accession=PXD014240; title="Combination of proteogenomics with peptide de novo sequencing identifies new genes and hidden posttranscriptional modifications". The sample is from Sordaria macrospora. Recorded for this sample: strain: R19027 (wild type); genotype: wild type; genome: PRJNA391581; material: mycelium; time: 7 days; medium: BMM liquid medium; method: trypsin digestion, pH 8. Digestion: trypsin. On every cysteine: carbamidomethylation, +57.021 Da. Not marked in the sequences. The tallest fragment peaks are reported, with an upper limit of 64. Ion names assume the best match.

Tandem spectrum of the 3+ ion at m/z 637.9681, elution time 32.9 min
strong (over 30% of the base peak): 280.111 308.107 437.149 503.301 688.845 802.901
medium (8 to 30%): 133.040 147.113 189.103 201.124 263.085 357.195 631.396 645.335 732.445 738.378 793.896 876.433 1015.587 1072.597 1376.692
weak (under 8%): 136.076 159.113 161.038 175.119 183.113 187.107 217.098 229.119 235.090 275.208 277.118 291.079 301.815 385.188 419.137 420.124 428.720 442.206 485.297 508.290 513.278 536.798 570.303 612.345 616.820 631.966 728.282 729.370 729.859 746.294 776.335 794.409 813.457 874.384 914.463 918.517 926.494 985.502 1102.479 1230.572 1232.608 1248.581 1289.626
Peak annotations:
y1+	147.113
y2+	275.208
y4+	503.301
y5+	631.396
y6+	732.445
y7+	918.517
y8+	1015.587
y8++	508.290
y9+	1072.597
y9++	536.798
y10++	616.820
y11++	645.335
y12+	1376.692
y12++	688.845
y13++	738.378
y14++	802.901
y15++	876.433
b2+	308.107
b3+	437.149
y13-H2O++	729.370
y13-NH3++	729.859
y14-H2O++	793.896
b3-H2O+	419.137
b15-H2O++	874.384
a1+	133.040
a2+	280.111
precursor-H2O+++	631.966
int(VS-CO)	159.113
int(VS)	187.107
int(EV-CO)	201.124
int(EV)	229.119
int(FE)	277.118
int(KPM)	357.195
int(PWT)	385.188
int(GPWT)	442.206
Peptide: CFEVSGCGPWTKPMKK (prob. 99%)
Modifications: only the fixed ones | Monoisotopic mass: 1910.8841 Da | Precursor error: -0.9 ppm | Share of listed intensity explained: 79% | Cleavages seen: 14 of 15 | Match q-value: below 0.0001 | Neutral mass: 1910.882 Da
Further peaks fit a co-eluting peptide: RLGGEVISIATQHSSVQK/3 at m/z 637.35, with b5+ 513.278, b6+ 612.345, y8+ 914.463, y9+ 985.502